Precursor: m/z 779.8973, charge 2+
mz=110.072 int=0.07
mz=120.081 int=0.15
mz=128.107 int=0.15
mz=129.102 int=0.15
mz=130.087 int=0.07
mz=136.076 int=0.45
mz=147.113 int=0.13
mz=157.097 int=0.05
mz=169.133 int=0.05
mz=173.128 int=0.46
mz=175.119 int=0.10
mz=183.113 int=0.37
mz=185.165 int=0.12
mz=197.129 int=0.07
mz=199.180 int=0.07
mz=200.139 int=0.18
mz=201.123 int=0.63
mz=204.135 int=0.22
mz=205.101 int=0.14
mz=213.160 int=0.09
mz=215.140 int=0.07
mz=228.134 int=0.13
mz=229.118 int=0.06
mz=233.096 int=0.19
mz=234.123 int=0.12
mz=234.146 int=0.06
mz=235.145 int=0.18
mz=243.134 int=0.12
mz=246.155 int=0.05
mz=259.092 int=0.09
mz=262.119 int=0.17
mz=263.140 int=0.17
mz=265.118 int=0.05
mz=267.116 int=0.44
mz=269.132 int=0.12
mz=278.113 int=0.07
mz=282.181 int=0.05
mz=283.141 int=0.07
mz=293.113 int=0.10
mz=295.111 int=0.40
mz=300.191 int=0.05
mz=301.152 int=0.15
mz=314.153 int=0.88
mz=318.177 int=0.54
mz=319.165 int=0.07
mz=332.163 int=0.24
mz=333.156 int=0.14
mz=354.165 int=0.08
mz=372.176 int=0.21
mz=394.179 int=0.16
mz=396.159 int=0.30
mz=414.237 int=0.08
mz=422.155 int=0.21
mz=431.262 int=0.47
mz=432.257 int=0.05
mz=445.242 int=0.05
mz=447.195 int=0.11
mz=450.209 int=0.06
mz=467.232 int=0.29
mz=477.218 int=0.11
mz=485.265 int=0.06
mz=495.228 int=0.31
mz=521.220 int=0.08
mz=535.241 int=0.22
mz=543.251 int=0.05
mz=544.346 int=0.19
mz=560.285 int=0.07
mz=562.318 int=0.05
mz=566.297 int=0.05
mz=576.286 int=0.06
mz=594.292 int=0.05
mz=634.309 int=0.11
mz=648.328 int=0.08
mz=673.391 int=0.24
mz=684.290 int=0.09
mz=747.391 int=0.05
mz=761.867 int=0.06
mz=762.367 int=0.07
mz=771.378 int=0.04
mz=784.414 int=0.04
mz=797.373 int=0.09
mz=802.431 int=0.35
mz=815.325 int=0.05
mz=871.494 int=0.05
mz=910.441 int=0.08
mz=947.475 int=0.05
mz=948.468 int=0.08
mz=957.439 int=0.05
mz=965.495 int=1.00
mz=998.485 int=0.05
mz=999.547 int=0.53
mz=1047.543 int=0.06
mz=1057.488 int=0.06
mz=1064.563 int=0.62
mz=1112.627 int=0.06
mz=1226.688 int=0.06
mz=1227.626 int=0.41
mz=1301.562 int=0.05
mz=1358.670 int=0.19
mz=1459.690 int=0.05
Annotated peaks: 129.10 (y1-H2O), 130.09 (y1-NH3), 136.08 (immonium Y), 147.11 (y1), 173.13 (a2), 183.11 (b2-H2O), 200.14 (int IN-CO), 201.12 (b2), 204.14 (y2), 205.10 (int TM-CO), 215.14 (int EI-CO), 228.13 (int IN), 233.10 (int TM), 235.15 (int YV-CO), 243.13 (int EI), 259.09 (int EE), 263.14 (int YV), 265.12 (int YE-CO), 267.12 (int MY-CO), 293.11 (int YE), 295.11 (int MY), 301.15 (y3-NH3), 314.15 (b3-H2O), 318.18 (y3), 332.16 (b3), 354.17 (int EEI-H2O), 372.18 (int EEI), 394.18 (int MYV), 396.16 (int TMY), 414.24 (y4-NH3), 422.16 (int YEE), 431.26 (y4), 467.23 (a4), 477.22 (b4-H2O), 485.27 (int EEII), 495.23 (b4), 535.24 (int YEEI), 544.35 (y5), 566.30 (a5), 576.29 (b5-H2O), 594.29 (b5), 673.39 (y6), 771.38 (p-NH3++), 784.41 (y7-H2O), 802.43 (y7), 947.48 (y8-H2O), 948.47 (y8-NH3), 965.50 (y8), 1047.54 (y9-NH3), 1064.56 (y9), 1227.63 (y10), 1358.67 (y11)
Leading candidate: VTMYVYEEIINGK, 99%
Modifications: none
Calculated monoisotopic mass: 1557.7749 Da
Explained intensity: 75%
Bond coverage: 11 of 12
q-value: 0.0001
Protein: Glycerol-3-phosphate dehydrogenase [NAD(+)] (PSYICH_LOCUS12069, A0A9P0GG49)
Residues: 106-118
Precursor neutral mass: 1557.780 Da

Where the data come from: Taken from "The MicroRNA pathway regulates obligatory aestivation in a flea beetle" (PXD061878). Sample species: Psylliodes chrysocephalus. Experimental condition: material: whole body, adult females (pool of 4). The digest was prepared with trypsin. The spectra come from Q Exactive, and fragmentation was by HCD.